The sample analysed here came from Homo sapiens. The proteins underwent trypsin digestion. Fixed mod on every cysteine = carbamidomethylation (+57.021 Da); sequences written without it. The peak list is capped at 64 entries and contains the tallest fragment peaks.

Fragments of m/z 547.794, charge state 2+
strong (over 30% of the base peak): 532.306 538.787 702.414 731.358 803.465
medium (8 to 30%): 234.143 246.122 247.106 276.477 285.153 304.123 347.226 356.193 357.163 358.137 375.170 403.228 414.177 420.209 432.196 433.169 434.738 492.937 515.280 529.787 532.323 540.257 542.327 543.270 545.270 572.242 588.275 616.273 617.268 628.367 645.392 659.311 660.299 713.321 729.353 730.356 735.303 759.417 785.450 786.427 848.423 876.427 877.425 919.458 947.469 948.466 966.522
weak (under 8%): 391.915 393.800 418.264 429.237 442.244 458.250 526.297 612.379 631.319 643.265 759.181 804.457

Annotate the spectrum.
y2 +SK 234.14, y3 +I 347.23, y4 +A 418.26, y5 +N 532.31, y6 +I 645.39, y7 +G 702.41, y8 +T 803.47, y9 +Y 966.52, b9 948.47, y5-NH3 515.28, y6-NH3 628.37, y8-H2O 785.45, y8-NH3 786.43, b3-H2O 375.17, b4-NH3 433.17, b5-H2O 545.27, b6-H2O 659.31, b6-NH3 660.30, b7-H2O 730.36, p-H2O++ 538.79, GIN internal 285.15, GINA internal 356.19

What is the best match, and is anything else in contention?
1) QYTGINAISK [0.99]

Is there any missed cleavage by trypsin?
Zero missed sites.

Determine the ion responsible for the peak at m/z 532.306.
m/z 532.306, ion y5, the last 5 residues (NAISK), charge 1+.

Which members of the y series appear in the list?
y2, y3, y4, y5, y6, y7, y8 and y9.

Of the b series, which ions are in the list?
b9.